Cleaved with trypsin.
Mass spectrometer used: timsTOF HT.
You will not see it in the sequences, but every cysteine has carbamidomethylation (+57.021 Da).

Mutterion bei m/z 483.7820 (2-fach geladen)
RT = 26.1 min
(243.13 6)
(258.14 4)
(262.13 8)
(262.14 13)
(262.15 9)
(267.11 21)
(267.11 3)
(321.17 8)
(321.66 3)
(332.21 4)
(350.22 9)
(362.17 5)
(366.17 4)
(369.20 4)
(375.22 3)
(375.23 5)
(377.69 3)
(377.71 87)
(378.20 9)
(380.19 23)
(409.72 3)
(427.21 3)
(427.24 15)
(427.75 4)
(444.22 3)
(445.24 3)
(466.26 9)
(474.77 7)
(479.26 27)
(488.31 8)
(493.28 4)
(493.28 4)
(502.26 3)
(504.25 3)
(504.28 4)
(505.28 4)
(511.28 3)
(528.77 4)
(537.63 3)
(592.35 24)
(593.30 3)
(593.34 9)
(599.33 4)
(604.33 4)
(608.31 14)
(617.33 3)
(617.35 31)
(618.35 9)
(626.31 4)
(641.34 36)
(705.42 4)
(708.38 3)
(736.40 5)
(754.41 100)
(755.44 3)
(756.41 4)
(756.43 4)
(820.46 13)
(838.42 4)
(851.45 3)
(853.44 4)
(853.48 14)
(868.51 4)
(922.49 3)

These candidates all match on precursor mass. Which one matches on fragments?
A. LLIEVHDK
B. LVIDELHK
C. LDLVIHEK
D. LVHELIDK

D: LVHELIDK.

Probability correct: 99%
Peak identities:
262.14 → y2
332.21 → b3-H2O
350.22 → b3
366.17 → int VHE
369.20 → y6-NH3 2+
375.22 → y3
377.71 → y6 2+
380.19 → int HEL
427.24 → y7 2+
479.26 → b4
488.31 → y4
493.28 → int HELI
592.35 → b5
599.33 → y5-H2O
617.35 → y5
705.42 → b6
736.40 → y6-H2O
754.41 → y6
820.46 → b7
853.48 → y7